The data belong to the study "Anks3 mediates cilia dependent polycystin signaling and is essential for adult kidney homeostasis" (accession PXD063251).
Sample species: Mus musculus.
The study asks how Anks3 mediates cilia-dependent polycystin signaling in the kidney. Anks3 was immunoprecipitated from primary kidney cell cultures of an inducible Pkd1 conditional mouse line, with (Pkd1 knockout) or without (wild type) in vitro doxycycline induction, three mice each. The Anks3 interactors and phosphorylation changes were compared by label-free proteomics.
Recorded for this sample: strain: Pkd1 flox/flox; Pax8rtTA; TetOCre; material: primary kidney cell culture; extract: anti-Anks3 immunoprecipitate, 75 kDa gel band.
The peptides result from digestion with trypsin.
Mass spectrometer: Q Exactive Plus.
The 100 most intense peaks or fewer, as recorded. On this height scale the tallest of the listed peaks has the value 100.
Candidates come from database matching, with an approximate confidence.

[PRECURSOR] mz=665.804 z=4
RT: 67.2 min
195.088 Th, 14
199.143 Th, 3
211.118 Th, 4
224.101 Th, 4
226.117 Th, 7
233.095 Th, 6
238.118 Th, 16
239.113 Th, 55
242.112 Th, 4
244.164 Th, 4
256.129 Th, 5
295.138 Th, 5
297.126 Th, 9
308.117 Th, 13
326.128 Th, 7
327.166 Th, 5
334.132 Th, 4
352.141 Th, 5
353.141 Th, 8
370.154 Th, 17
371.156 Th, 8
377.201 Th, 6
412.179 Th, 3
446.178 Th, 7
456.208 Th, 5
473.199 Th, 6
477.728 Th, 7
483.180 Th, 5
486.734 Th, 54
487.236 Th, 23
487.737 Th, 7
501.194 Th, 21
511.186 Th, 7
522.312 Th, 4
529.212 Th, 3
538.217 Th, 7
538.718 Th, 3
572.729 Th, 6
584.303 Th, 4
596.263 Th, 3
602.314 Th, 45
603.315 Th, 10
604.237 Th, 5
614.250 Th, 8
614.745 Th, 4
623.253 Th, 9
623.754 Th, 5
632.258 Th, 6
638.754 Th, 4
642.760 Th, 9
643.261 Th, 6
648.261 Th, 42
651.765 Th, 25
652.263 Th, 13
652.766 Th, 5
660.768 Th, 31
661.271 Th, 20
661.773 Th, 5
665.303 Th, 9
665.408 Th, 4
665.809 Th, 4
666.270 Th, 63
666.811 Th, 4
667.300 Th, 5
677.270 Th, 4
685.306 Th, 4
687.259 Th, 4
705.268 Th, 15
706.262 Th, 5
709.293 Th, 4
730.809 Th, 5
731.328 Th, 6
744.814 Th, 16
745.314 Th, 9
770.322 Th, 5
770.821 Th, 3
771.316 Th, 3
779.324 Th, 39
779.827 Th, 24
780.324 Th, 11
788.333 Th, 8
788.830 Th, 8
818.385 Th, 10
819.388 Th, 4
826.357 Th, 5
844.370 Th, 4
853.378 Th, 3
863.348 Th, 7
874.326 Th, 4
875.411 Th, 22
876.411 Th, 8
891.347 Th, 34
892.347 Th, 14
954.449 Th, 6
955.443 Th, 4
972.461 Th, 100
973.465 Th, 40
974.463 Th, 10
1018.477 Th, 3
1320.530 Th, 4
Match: HGNSDGHWPSSTGPASIPGSEPQTEK
Estimated confidence: 0.99
PTMs: none
Molecular formula: C112H166N34O42
Calculated monoisotopic mass: 2659.1899 Da
Cleavages seen: 15 of 25
From protein: Ankyrin repeat and SAM domain-containing protein 3 (Anks3, Q9CZK6)
Observed mass: 2659.187 Da
Order not shown by the fragments: H1-G2, N3-D5, G6-H7, P9-S10, S11-T12, S20-E21, P22-Q23, T24-K26
Assigned peaks: y3 +TEK 377.201, y5 +PQ 602.314, y7 +SE 818.385, y8 +G 875.411, y9 +P 972.461, y9²⁺ 486.734, b2 +HG 195.088, b5 +NSD 511.186, b7 +GH 705.268, b7²⁺ 353.141, b8 +W 891.347, b8²⁺ 446.178, b10²⁺ +PS 538.217, b12²⁺ +ST 632.258, b13 +G 1320.530, b13²⁺ 660.768, b14²⁺ +P 709.293, b14³⁺ 473.199, b15²⁺ +A 744.814, b16²⁺ +S 788.333, y5-H2O 584.303, y9-H2O 954.449, y9-H2O²⁺ 477.728, b7-H2O 687.259, b8-NH3 874.326, b10-H2O²⁺ 529.212, b11-H2O²⁺ 572.729, b12-H2O²⁺ 623.253, b13-H2O²⁺ 651.765, b16-H2O²⁺ 779.324, a7 677.270, a8 863.348, internal-PGS-H2O 224.101, internal-PQ 226.117, internal-TGP-H2O 238.118, internal-PGS 242.112, internal-TGP 256.129, internal-PQT 327.166, internal-PGSE 371.156, internal-EPQT 456.208, internal-PGSEPQ 596.263, y9²⁺+i 487.236, y9²⁺+2i 487.737, b10²⁺+i 538.718, y5+i 603.315, b12-H2O²⁺+i 623.754, b13-H2O²⁺+i 652.263, b13-H2O²⁺+2i 652.766, b13²⁺+i 661.271, b13²⁺+2i 661.773, b15²⁺+i 745.314, b16-H2O²⁺+i 779.827, b16-H2O²⁺+2i 780.324, b16²⁺+i 788.830, y7+i 819.388, y8+i 876.411, b8+i 892.347, y9+i 973.465, y9+2i 974.463